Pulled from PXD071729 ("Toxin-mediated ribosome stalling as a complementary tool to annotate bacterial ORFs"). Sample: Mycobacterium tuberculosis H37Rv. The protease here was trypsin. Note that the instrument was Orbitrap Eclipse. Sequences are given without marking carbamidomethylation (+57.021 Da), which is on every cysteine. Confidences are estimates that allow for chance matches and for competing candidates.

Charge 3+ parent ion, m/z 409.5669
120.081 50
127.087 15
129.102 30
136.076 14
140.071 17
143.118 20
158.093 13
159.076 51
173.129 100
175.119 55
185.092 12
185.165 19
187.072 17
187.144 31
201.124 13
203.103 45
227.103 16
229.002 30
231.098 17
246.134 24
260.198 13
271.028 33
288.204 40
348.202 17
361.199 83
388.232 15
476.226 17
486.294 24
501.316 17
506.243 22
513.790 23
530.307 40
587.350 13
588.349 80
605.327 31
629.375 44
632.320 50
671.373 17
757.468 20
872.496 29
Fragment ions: y1-NH3 (158.09) | a2 (173.13) | y1 (175.12) | b2 (201.12) | y2 (288.20) | y9++ (513.79) | y4 (530.31) | y5 (629.38) | y6 (757.47) | y7 (872.50)
Proposed sequence: SIGPDKVNQLR
Est. probability: 99%
Competing matches: nothing close
Modifications: none | Monoisotopic mass: 1225.6779 Da | Mass error: +0.8 ppm | Explained intensity: 31% | Backbone bonds with an ion: 7 of 10 | Observed mass: 1225.679 Da | Residues whose order the peaks leave open: S1-I2, G3-P4, N8-Q9